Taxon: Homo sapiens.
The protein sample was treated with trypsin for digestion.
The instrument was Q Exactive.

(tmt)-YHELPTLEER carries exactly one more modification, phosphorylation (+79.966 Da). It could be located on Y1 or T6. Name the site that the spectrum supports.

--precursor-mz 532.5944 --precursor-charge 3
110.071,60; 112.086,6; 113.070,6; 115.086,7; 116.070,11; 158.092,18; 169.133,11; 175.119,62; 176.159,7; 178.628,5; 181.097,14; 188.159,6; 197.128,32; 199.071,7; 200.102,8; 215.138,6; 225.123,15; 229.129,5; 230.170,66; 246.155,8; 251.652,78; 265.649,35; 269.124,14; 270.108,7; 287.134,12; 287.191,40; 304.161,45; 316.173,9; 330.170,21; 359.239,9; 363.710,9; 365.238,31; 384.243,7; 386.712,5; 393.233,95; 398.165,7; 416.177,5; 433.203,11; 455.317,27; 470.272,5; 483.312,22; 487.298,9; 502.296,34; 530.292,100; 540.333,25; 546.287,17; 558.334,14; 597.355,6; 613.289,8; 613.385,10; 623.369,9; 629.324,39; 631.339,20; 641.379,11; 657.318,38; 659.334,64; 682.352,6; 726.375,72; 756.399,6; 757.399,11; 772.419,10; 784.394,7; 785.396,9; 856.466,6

What is seen for b1 at 393.233, b2 at 530.292 and b3 at 659.334 fits T6 and does not fit Y1. It is on T6, making the peptide (tmt)-YHELPT(ph)LEER.

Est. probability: 0.99
Labelled peaks: 110.071 = Imm-H, 112.086 = Imm-R-NH3, 158.092 = y1-NH3, 175.119 = y1, 230.170 = intact tag, 265.649 = b2^2, 287.134 = y2-NH3, 304.161 = y2, 330.170 = b3^2, 365.238 = a1, 386.712 = b4^2, 393.233 = b1, 416.177 = y3-NH3, 433.203 = y3, 502.296 = a2, 530.292 = b2, 546.287 = y4, 629.324 = y5-H3PO4, 631.339 = a3, 659.334 = b3, 726.375 = y6-H3PO4, 772.419 = b4